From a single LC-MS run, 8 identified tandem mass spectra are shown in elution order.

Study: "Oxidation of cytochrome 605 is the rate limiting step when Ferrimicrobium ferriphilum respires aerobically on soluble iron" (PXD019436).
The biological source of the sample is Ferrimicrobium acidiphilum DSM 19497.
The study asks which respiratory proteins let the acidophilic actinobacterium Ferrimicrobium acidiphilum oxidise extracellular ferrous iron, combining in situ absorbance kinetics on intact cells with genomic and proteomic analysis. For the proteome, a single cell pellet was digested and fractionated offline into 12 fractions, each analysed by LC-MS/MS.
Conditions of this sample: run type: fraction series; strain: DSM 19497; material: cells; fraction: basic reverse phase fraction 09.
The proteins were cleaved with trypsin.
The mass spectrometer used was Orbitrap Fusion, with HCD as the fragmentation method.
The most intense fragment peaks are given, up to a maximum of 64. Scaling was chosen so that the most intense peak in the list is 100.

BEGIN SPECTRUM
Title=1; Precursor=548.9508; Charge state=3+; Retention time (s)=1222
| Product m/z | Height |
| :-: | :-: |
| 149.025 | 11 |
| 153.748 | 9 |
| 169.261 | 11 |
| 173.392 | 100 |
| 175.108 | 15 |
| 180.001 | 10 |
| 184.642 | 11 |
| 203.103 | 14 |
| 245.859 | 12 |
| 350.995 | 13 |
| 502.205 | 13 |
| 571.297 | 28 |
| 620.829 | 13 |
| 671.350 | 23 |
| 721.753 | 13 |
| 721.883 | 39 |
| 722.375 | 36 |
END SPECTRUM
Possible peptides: {"TTTTVGLGQAM[Oxidation]HQVGK": "fairly confident, 90%"}
Peaks accounted for: 571.297 (y11++), 620.829 (y12++), 671.350 (y13++), 721.883 (y14++), 203.103 (b2), 175.108 (a2)

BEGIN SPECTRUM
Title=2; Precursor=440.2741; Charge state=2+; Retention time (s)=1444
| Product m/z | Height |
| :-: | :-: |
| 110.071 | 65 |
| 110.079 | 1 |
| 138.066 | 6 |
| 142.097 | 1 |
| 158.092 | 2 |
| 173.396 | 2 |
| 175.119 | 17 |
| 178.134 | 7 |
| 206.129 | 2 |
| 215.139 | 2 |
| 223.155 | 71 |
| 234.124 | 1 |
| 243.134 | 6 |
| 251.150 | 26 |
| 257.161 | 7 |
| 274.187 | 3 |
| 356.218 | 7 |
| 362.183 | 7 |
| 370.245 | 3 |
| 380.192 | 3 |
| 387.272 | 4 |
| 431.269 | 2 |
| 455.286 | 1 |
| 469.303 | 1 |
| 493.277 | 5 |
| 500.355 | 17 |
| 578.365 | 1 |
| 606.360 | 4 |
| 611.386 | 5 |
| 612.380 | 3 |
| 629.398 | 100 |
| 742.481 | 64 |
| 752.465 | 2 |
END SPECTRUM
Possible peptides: {"HIELIVR": "confident, 99%"}
Peaks accounted for: 175.119 (y1), 274.187 (y2), 387.272 (y3), 500.355 (y4), 629.398 (y5), 742.481 (y6), 251.150 (b2), 380.192 (b3), 493.277 (b4), 606.360 (b5), 158.092 (y1-NH3), 257.161 (y2-NH3), 370.245 (y3-NH3), 611.386 (y5-H2O), 362.183 (b3-H2O), 223.155 (a2), 578.365 (a5), 431.269 (p-H2O++), 215.139 (internal IE-CO), 243.134 (internal IE), 356.218 (internal IEL), 455.286 (internal ELIV), 469.303 (internal IELI), 110.071 (imm H)

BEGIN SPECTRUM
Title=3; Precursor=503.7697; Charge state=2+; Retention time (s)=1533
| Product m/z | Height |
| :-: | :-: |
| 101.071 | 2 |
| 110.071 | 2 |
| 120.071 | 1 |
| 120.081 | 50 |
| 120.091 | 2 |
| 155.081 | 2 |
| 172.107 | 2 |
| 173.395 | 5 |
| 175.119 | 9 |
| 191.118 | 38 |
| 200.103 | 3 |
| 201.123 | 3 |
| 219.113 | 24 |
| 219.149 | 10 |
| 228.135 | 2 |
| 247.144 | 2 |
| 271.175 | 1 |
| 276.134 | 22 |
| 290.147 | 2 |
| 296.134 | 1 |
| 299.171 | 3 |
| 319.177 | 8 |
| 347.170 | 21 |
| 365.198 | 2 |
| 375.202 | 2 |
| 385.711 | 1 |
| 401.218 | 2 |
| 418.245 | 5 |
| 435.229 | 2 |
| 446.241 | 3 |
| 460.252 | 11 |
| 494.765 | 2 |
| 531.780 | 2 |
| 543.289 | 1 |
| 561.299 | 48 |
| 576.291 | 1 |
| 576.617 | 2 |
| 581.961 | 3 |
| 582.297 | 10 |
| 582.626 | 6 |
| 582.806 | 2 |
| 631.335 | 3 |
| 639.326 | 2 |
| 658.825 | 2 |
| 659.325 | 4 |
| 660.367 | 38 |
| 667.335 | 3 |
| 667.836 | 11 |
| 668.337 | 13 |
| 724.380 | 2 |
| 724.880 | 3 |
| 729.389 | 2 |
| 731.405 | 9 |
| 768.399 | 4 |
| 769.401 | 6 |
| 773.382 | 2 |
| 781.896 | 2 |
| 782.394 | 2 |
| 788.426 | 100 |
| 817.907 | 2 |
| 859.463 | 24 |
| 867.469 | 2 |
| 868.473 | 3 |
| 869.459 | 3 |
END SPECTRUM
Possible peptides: {"FAGAVTLGDR": "confident, 99%"}
Peaks accounted for: 175.119 (y1), 290.147 (y2), 460.252 (y4), 561.299 (y5), 731.405 (y7), 788.426 (y8), 859.463 (y9), 219.113 (b2), 276.134 (b3), 347.170 (b4), 446.241 (b5), 660.367 (b7), 543.289 (y5-H2O), 385.711 (y8-H2O++), 191.118 (a2), 319.177 (a4), 418.245 (a5), 494.765 (p-H2O++), 200.103 (internal AGA), 201.123 (internal VT), 228.135 (internal GAV), 299.171 (internal AGAV), 120.081 (imm F)

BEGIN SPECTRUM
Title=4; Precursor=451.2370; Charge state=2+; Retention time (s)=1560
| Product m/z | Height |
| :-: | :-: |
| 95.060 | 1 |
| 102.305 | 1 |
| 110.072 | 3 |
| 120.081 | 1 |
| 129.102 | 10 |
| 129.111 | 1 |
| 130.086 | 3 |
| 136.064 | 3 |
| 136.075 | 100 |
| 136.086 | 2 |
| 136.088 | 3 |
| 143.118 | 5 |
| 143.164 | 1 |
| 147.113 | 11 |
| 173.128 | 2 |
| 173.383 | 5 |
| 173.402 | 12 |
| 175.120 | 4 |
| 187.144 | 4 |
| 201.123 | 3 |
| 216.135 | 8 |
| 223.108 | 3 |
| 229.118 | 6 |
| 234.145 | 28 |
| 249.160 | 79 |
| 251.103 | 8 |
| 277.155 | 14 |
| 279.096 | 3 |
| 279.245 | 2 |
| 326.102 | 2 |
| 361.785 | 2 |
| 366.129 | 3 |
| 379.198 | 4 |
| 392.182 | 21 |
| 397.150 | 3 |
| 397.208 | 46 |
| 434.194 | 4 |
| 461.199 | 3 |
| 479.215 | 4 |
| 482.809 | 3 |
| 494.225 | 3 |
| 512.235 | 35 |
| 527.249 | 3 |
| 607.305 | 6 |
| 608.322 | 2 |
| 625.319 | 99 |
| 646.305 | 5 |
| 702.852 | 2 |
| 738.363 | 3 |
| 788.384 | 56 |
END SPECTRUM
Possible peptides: {"LYLDYSK": "confident, 99%"}
Peaks accounted for: 147.113 (y1), 234.145 (y2), 397.208 (y3), 512.235 (y4), 625.319 (y5), 788.384 (y6), 277.155 (b2), 129.102 (y1-H2O), 130.086 (y1-NH3), 216.135 (y2-H2O), 379.198 (y3-H2O), 494.225 (y4-H2O), 607.305 (y5-H2O), 249.160 (a2), 201.123 (internal LD-CO), 223.108 (internal YS-CO), 229.118 (internal LD), 251.103 (internal YS), 279.096 (internal DY), 366.129 (internal DYS), 392.182 (internal YLD), 479.215 (internal LDYS), 136.075 (imm Y)

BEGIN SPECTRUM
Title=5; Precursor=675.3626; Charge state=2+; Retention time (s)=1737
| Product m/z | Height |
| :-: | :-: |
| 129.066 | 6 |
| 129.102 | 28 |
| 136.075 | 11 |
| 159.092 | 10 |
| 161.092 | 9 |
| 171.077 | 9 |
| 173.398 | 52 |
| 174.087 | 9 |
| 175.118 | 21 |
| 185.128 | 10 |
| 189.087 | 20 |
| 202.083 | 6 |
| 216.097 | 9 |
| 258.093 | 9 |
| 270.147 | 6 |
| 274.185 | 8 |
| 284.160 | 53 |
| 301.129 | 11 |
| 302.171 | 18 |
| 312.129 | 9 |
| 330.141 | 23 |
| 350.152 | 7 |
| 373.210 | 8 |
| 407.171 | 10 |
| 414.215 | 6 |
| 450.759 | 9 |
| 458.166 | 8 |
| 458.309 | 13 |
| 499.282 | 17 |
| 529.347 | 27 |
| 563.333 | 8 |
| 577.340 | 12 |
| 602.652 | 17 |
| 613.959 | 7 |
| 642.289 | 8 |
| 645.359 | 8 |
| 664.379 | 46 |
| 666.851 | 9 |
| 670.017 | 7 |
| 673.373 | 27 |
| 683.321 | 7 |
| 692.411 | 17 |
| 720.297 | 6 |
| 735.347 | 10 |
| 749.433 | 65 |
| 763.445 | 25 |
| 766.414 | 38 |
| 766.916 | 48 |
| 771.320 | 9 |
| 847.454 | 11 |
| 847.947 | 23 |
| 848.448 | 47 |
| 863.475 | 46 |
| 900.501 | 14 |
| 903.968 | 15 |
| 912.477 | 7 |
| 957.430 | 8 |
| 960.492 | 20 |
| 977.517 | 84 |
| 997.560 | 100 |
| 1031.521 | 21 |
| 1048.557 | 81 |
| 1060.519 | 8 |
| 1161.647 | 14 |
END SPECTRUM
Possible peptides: {"STLANNGYAALVR": "confident, 99%"}
Peaks accounted for: 175.118 (y1), 274.185 (y2), 458.309 (y4), 529.347 (y5), 692.411 (y6), 749.433 (y7), 863.475 (y8), 977.517 (y9), 1048.557 (y10), 1161.647 (y11), 189.087 (b2), 302.171 (b3), 373.210 (b4), 960.492 (y9-NH3), 1031.521 (y10-NH3), 171.077 (b2-H2O), 284.160 (b3-H2O), 161.092 (a2), 666.851 (p-NH3++), 185.128 (internal LA), 136.075 (imm Y)

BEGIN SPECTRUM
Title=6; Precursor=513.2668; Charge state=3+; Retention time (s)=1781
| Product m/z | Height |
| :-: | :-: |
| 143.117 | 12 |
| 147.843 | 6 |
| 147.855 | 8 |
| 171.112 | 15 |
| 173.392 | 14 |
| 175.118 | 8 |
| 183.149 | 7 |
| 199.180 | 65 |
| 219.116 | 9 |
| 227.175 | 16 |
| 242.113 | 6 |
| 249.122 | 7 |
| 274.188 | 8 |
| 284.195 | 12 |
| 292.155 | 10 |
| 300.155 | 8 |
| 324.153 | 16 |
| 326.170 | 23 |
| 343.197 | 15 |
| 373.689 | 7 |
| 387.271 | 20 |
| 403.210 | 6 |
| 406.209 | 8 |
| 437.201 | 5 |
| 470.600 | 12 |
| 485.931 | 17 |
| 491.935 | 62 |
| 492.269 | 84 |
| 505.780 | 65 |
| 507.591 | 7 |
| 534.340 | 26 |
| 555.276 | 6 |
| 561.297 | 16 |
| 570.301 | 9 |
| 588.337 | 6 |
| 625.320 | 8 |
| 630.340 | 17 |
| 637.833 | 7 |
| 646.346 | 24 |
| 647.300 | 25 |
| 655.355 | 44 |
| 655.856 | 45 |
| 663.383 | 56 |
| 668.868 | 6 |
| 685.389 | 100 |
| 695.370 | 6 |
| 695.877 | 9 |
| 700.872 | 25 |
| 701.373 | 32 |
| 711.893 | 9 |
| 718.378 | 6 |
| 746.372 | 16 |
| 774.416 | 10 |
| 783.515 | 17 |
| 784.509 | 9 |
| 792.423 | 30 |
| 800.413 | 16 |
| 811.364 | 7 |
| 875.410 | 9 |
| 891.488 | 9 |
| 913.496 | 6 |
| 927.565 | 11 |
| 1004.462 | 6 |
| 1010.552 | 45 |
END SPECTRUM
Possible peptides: {"M[Oxidation]VRPM[Oxidation]VEEFLVR": "confident, 99%"}
Peaks accounted for: 175.118 (y1), 274.188 (y2), 387.271 (y3), 534.340 (y4), 663.383 (y5), 792.423 (y6), 891.488 (y7), 646.346 (y10++), 695.877 (y11++), 403.210 (b3), 647.300 (b5), 324.153 (b5++), 746.372 (b6), 373.689 (b6++), 875.410 (b7), 1004.462 (b8), 774.416 (y6-H2O), 637.833 (y10-NH3++), 219.116 (a2), 718.378 (a6), 491.935 (p-CH4SO+++), 507.591 (p-NH3+++), 492.269 (p-CH4SO+++ iso1)
Probable co-eluting peptide: LLGLEPIDPPKSEK (3+, m/z 512.63): 227.175 (b2), 284.195 (b3), 588.337 (y5), 685.389 (y6), 800.413 (y7), 913.496 (y8), 1010.552 (y9)

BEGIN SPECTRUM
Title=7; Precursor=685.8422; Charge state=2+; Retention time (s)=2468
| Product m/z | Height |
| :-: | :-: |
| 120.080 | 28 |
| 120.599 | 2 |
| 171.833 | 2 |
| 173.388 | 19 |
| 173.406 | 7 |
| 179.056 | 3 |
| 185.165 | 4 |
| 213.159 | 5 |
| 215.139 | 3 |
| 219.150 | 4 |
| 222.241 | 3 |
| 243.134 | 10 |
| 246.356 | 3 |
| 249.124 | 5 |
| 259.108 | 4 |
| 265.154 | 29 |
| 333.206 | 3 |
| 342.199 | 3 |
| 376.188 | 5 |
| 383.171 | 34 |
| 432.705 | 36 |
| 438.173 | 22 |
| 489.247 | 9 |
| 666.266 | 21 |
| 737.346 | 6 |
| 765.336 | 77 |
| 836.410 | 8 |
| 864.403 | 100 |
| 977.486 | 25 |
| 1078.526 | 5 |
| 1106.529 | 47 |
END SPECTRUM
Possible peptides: {"HGDGAPMVVIEFV": "confident, 99%"}
Peaks accounted for: 265.154 (y2), 438.173 (b5), 666.266 (b7), 765.336 (b8), 383.171 (b8++), 864.403 (b9), 432.705 (b9++), 977.486 (b10), 489.247 (b10++), 1106.529 (b11), 376.188 (y3-H2O), 259.108 (b6-H2O++), 836.410 (a9), 185.165 (internal VI-CO), 213.159 (internal VI), 215.139 (internal IE-CO), 243.134 (internal IE), 342.199 (internal VIE), 120.080 (imm F)

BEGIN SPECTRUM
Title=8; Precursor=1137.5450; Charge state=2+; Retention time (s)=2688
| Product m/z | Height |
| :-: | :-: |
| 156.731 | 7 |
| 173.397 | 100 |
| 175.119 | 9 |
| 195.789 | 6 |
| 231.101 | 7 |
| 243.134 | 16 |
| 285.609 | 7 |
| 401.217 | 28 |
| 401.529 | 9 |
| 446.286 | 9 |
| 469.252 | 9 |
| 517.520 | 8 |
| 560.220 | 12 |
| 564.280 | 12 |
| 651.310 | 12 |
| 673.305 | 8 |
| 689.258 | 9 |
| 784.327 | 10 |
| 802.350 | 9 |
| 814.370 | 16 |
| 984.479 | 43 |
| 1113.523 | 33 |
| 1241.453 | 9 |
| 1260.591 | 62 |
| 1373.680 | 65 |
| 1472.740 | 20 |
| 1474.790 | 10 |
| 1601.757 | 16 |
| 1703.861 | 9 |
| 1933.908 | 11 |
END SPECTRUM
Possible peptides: {"LEVDDTEVLFEGLYSYPER": "confident, 99%"}
Peaks accounted for: 175.119 (y1), 401.217 (y3), 564.280 (y4), 651.310 (y5), 814.370 (y6), 984.479 (y8), 1113.523 (y9), 1260.591 (y10), 1373.680 (y11), 1472.740 (y12), 243.134 (b2), 673.305 (b6), 802.350 (b7)